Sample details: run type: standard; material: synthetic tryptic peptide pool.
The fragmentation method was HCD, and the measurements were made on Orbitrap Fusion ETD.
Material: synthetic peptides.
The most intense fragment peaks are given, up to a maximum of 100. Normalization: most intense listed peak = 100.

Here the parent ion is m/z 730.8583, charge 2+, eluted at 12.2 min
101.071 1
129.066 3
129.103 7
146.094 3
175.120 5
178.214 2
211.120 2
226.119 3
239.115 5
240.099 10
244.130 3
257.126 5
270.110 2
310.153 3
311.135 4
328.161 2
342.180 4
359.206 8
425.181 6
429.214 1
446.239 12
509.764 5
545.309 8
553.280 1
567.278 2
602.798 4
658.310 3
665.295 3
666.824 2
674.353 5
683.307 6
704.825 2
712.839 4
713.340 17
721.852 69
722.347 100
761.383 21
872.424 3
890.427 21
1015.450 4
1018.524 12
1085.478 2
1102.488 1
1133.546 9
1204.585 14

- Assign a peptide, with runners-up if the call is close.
  QQADKESEVSPSR
Est. probability: 0.99

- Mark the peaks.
  175.120 (y1), 359.206 (y3), 446.239 (y4), 545.309 (y5), 674.353 (y6), 761.383 (y7), 890.427 (y8), 1018.524 (y9), 509.764 (y9++), 1133.546 (y10), 567.278 (y10++), 1204.585 (y11), 602.798 (y11++), 666.824 (y12++), 257.126 (b2), 328.161 (b3), 342.180 (y3-NH3), 429.214 (y4-NH3), 872.424 (y8-H2O), 658.310 (y12-NH3++), 239.115 (b2-H2O), 240.099 (b2-NH3), 310.153 (b3-H2O), 311.135 (b3-NH3), 425.181 (b4-H2O), 553.280 (b5-H2O), 683.307 (b6-NH3), 1085.478 (b10-NH3), 101.071 (a1), 721.852 (precursor-H2O++), 722.347 (precursor-NH3++), 244.130 (int DK)

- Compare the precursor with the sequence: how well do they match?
  m/z (calc) = 730.8524; error = +8.0 ppm.

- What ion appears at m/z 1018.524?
  Ion: y9. m/z: 1018.524. Corresponds to the last 9 residues (KESEVSPSR), charge 1+.

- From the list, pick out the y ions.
  y1, y3, y4, y5, y6, y7, y8, y9, y10, y11 and y12.